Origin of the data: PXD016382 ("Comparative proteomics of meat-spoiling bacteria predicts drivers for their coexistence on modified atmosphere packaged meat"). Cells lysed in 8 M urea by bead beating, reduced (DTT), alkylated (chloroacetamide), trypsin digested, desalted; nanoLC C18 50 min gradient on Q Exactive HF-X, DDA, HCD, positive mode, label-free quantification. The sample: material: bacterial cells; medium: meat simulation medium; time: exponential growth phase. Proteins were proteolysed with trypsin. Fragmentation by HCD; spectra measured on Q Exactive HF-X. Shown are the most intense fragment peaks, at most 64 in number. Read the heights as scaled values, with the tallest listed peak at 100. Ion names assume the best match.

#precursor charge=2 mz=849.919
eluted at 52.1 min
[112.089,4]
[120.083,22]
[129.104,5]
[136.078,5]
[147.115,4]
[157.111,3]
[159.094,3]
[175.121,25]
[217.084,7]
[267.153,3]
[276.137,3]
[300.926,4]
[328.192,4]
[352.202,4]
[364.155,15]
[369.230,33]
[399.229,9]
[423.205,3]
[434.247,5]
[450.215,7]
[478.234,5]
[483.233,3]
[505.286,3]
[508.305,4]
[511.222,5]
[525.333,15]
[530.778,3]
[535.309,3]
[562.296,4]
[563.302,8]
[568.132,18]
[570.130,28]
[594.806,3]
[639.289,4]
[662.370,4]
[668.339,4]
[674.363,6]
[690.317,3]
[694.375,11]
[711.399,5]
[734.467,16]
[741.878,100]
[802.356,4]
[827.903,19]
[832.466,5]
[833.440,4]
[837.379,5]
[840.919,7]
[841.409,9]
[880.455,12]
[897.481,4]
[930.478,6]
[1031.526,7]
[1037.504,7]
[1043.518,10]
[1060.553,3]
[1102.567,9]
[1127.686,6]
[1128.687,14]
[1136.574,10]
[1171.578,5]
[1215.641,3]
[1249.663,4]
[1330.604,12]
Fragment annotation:
imm. R-NH3: 112.089
imm. F: 120.083
imm. Y: 136.078
y_1-H2O: 157.111
imm. W: 159.094
y_1: 175.121
b_2: 217.084
internal-FQ: 276.137
y_3-NH3: 352.202
b_3: 364.155
y_3: 369.230
a_4: 483.233
y_4-NH3: 508.305
b_4: 511.222
y_4: 525.333
y_8++: 530.778
y_9++: 594.806
b_5: 639.289
y_10++: 668.339
y_6-NH3: 694.375
y_6: 711.399
y_11++: 741.878
b_6: 802.356
prec-H2O++: 840.919
prec-NH3++: 841.409
y_7-NH3: 880.455
y_7: 897.481
y_8-NH3: 1043.518
y_8: 1060.553
y_9-NH3: 1171.578
b_10: 1330.604
Peptide: TDFFQYWGERPPR
Reliability: very strong, 99%
Molecular formula: C80H107N21O21
Monoisotopic mass: 1697.7950 Da
Matched intensity: 59%
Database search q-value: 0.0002
Order not shown by the fragments: T1-D2, G8-E9